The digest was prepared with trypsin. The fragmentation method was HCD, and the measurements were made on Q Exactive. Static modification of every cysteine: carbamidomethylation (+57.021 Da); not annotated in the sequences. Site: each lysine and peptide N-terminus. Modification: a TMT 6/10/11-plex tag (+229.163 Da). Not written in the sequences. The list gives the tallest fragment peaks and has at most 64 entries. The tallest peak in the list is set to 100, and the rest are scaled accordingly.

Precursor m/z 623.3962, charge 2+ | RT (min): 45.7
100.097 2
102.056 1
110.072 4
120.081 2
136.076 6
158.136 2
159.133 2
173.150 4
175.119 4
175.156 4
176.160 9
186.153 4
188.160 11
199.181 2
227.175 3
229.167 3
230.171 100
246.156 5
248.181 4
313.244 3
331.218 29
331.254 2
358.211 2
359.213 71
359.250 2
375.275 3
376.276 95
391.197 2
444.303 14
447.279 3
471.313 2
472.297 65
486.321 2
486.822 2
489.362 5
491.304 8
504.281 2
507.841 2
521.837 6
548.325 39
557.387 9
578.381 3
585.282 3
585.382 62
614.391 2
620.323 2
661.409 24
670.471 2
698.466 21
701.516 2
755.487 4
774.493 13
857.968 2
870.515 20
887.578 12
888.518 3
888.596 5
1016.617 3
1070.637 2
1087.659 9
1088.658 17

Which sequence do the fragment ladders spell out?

Neutral precursor mass: 1244.778 Da, from m/z 623.3962 at charge 2+.

For the y series, read from the C-terminus and start from water plus a proton (19.018):
y1 376.276: +357.258 = K(+229.16)
y2 491.304: +115.028 = D
y3 548.325: +57.021 = G
y4 661.409: +113.084 = L/I
y5 774.493: +113.084 = L/I
y6 887.578: +113.085 = L/I
What remains between the final y ion and the whole peptide (MH+)? 358.21 = E with the terminal +229.16

Series: b; read from: N-terminus; start: a proton (1.007):
b1 359.213: +358.206 = E with the terminal +229.16
b2 472.297: +113.084 = L/I
b3 585.382: +113.085 = L/I
b4 698.466: +113.084 = L/I
b5 755.487: +57.021 = G
b6 870.515: +115.028 = D
Delta mass, final b ion to full peptide (MH+ minus water): 357.26 = K(+229.16)

The sequence assigned to this spectrum is ELLIGDK, and its computed mass is 1244.775 Da. The steps do not tell L from I, so the letters chosen there are not shown by the ladders.

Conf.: 0.99
Fragment ions: immonium E 102.056, internal LL-CO 199.181, internal LL 227.175, cleaved tag 230.171, a1 331.218, b1 359.213, y1-NH3 359.250, y1 376.276, a2 444.303, b2 472.297, y2 491.304, y3 548.325, a3 557.387, b3 585.382, p-H2O^2 614.391, y4 661.409, a4 670.471, b4 698.466, b5 755.487, y5 774.493, b6 870.515, y6 887.578